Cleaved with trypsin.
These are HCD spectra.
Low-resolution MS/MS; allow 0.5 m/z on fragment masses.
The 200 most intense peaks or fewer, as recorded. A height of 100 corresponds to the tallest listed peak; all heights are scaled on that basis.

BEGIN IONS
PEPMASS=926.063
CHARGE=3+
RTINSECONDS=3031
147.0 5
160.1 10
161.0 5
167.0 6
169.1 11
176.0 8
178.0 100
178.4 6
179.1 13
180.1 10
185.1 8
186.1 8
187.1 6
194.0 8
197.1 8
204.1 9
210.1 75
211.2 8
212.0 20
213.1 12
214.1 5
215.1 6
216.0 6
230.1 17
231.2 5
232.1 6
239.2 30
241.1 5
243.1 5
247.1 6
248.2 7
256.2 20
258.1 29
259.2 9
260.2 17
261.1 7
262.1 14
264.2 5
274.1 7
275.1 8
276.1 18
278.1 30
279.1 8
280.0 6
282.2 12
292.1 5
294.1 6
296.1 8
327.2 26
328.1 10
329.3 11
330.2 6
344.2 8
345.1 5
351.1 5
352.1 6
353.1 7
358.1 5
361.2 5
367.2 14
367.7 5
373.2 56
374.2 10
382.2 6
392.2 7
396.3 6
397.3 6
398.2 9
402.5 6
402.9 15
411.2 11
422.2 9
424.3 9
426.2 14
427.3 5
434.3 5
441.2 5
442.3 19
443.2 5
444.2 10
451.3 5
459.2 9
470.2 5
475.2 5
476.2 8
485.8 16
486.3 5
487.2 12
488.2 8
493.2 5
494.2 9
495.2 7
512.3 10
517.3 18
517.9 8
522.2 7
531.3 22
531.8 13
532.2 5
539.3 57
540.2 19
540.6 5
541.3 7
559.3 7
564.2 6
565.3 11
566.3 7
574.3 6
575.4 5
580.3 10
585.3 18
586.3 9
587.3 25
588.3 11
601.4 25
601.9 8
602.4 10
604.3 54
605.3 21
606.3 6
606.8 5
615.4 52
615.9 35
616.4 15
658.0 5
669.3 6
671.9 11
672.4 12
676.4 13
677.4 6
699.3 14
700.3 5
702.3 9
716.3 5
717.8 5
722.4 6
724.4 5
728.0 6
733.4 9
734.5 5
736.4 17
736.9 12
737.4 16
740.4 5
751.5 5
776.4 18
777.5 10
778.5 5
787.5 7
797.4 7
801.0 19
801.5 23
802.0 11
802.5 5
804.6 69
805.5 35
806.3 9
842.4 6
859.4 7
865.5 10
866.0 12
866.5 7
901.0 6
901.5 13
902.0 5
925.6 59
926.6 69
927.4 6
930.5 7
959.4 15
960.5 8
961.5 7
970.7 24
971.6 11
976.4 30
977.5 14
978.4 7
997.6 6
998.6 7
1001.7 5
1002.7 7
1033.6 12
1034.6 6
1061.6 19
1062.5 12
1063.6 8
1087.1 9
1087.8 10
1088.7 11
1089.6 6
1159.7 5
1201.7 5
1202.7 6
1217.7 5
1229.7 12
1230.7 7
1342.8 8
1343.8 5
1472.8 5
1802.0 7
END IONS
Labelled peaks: b2-NH3 = 239.2, b2 = 256.2, y2-H2O = 260.2, y2 = 278.1, b7 2+ = 367.2, y3 = 392.2, b8 2+ = 402.9, b4 = 424.3, b10 2+ = 531.3, b5 = 539.3, b5 isotope = 540.2, y5 = 604.3, y5 isotope = 605.3, b12 2+ = 615.4, b13 2+ = 671.9, b6 = 676.4, b6 isotope = 677.4, y6-NH3 = 702.3, b7 = 733.4, b7 isotope = 734.5, b14 2+ = 736.4, a8 = 776.4, b15 2+ = 801.0, b8 = 804.6, b8 isotope = 805.5, b16 2+ = 865.5, b17 2+ = 901.0, b9 = 901.5, y8-NH3 = 959.4, y8-NH3 isotope = 960.5, y8 = 976.4, y8 isotope = 977.5, b10 = 1061.6, b10 isotope = 1062.5, b20 2+ = 1087.1, b12 = 1229.7, b12 isotope = 1230.7, b13 = 1342.8, b13 isotope = 1343.8
Proposed sequence: VRPAN[+0.9840]HGAPC[+57.0215]PALEEEAPC[+57.0215]DPDNC[+57.0215]V - 98%
Formula: C113H174N34O42S3
Share of listed intensity explained: 30%
Neutral mass: 2775.167 Da